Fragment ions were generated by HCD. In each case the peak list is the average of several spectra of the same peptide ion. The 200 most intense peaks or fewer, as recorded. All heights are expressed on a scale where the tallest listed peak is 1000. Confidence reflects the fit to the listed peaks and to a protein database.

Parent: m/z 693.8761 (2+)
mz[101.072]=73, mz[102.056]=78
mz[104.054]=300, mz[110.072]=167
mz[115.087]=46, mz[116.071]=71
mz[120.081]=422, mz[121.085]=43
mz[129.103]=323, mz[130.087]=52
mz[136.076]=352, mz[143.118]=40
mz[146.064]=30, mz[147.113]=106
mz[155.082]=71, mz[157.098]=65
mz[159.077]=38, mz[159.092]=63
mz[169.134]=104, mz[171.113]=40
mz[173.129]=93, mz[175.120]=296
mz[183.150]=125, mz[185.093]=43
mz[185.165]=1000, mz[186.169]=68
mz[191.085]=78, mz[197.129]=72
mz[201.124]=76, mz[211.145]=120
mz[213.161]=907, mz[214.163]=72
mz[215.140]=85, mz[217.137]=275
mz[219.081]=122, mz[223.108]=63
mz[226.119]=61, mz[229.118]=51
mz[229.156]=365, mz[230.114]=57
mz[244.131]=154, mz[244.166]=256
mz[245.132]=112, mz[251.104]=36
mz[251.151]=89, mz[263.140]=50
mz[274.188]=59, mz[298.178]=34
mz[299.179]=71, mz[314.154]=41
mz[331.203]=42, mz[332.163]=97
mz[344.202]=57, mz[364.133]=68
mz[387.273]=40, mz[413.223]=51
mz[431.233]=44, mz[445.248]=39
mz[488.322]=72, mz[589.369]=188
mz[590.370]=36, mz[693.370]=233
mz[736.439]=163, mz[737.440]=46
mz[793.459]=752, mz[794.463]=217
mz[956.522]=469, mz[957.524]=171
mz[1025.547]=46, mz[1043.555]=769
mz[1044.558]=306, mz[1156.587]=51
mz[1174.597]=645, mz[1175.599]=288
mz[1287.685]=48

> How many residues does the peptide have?
Its length is 12 residues.

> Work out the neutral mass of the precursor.
Neutral mass = 2 × (m/z − 1.00728) = 1385.738 Da.

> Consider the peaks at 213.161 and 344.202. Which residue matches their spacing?
The gap equals 131.041 and corresponds to methionine (M), which has a residue mass of 131.040.

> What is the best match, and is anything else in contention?
VLMSYGFTTIVR - 99%

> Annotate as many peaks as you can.
175.120 (y1), 274.188 (y2), 387.273 (y3), 488.322 (y4), 589.369 (y5), 736.439 (y6), 793.459 (y7), 956.522 (y8), 1043.555 (y9), 1174.597 (y10), 1287.685 (y11), 213.161 (b2), 344.202 (b3), 431.233 (b4), 1025.547 (y9-H2O), 1156.587 (y10-H2O), 413.223 (b4-H2O), 185.165 (a2), 191.085 (int. MS-CO), 197.129 (int. TI-H2O), 215.140 (int. TI), 217.137 (int. LM-CO), 219.081 (int. MS), 223.108 (int. SY-CO), 245.132 (int. LM), 251.104 (int. SY), 314.154 (int. LMS-H2O), 332.163 (int. LMS), 104.054 (Imm-M), 120.081 (Imm-F), 136.076 (Imm-Y), 121.085 (Imm-F isotope), 186.169 (a2 isotope), 214.163 (b2 isotope), 590.370 (y5 isotope), 737.440 (y6 isotope), 794.463 (y7 isotope), 957.524 (y8 isotope), 1044.558 (y9 isotope), 1175.599 (y10 isotope)